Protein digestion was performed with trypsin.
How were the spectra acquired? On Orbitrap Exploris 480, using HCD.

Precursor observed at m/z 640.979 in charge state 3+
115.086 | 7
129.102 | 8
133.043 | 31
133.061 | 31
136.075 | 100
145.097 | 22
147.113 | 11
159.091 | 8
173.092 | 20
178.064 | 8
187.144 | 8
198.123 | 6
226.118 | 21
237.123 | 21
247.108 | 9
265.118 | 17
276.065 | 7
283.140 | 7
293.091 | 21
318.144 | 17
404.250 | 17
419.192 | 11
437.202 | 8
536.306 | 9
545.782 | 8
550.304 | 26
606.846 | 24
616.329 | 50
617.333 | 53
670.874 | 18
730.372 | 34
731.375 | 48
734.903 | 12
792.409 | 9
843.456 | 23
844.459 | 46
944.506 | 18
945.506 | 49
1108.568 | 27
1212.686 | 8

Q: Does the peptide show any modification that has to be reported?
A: Yes, the following: carbamidomethylation on C14 and carbamidomethylation on C15.

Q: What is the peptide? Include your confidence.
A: PQGPQQRPPLLQQC(+57.02)C(+57.02)N
P(correct): 99%

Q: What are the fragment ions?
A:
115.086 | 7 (?)
129.102 | 8 (?)
133.043 | 31 (imm. C(cam))
133.061 | 31 (y1)
136.075 | 100 (?)
145.097 | 22 (?)
147.113 | 11 (?)
159.091 | 8 (?)
173.092 | 20 (?)
178.064 | 8 (?)
187.144 | 8 (?)
198.123 | 6 (a2)
226.118 | 21 (b2)
237.123 | 21 (?)
247.108 | 9 (?)
265.118 | 17 (?)
276.065 | 7 (y2-NH3)
283.140 | 7 (b3)
293.091 | 21 (y2)
318.144 | 17 (?)
404.250 | 17 (?)
419.192 | 11 (?)
437.202 | 8 (?)
536.306 | 9 (?)
545.782 | 8 (?)
550.304 | 26 (b10^2)
606.846 | 24 (b11^2)
616.329 | 50 (?)
617.333 | 53 (?)
670.874 | 18 (b12^2)
730.372 | 34 (?)
731.375 | 48 (?)
734.903 | 12 (b13^2)
792.409 | 9 (b7)
843.456 | 23 (?)
844.459 | 46 (?)
944.506 | 18 (?)
945.506 | 49 (?)
1108.568 | 27 (?)
1212.686 | 8 (b11)

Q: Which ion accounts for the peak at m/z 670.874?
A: The ion at m/z 670.874 is b12^2, corresponding to the first 12 residues (PQGPQQRPPLLQ), charge 2+.

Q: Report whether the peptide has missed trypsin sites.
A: No missed cleavages.

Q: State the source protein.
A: Napin-2 (P01090, Brassica napus), residues 92 to 107; number of other genes with the same peptide: 15.